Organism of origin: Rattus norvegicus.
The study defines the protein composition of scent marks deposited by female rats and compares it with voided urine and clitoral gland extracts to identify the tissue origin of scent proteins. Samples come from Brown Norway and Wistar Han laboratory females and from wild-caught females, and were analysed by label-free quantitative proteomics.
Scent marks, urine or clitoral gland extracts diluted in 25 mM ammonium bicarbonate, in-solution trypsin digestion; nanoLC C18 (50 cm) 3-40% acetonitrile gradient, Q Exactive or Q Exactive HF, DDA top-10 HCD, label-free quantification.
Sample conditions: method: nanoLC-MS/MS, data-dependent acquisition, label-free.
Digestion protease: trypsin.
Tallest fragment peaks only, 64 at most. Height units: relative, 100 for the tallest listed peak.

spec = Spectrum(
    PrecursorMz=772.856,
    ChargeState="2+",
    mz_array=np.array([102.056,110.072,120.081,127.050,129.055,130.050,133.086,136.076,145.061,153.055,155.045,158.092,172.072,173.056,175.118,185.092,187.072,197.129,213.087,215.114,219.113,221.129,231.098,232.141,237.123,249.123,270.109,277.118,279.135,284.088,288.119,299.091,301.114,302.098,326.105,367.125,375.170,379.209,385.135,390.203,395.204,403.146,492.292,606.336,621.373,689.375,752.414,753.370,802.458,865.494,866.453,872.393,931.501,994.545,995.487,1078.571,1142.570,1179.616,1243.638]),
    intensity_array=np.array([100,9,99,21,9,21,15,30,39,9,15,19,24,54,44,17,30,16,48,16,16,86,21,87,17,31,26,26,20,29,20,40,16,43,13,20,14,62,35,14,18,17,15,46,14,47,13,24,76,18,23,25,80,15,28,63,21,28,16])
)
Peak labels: 102.056 -> imm. E, 120.081 -> imm. F, 232.141 -> y2+, 931.501 -> y8-CH4SO+, 802.458 -> y7-CH4SO+, 1078.571 -> y9-CH4SO+, 379.209 -> y3+, 173.056 -> b2+, 689.375 -> y6-CH4SO+, 606.336 -> y5+, 175.118 -> y1+, 302.098 -> b3+, 145.061 -> a2+, 385.135 -> b4-H2O+, 284.088 -> b3-H2O+, 1179.616 -> y10-CH4SO+, 270.109 -> int(GET-H2O), 753.370 -> y6+, 866.453 -> y7+, 1142.570 -> y9+, 288.119 -> int(GET), 158.092 -> y1-NH3+, 403.146 -> b4+, 215.114 -> y2-NH3+, 492.292 -> y4+, 155.045 -> b2-H2O+, 390.203 -> int(FQ[+0.9840]L), 375.170 -> int(LM[+15.9949]N)
Hits:
  DGETFQ[+0.9840]LM[+15.9949]NLFGR, 0.99
PTMs: deamidation on Q6 and oxidation on M8
Formula: C67H101N17O23S
Share of listed intensity explained: 62%
Bonds covered: 10 of 12
Species: Rattus norvegicus
Measured neutral mass: 1543.697 Da
Order not shown by the fragments: D1-G2, F5-Q6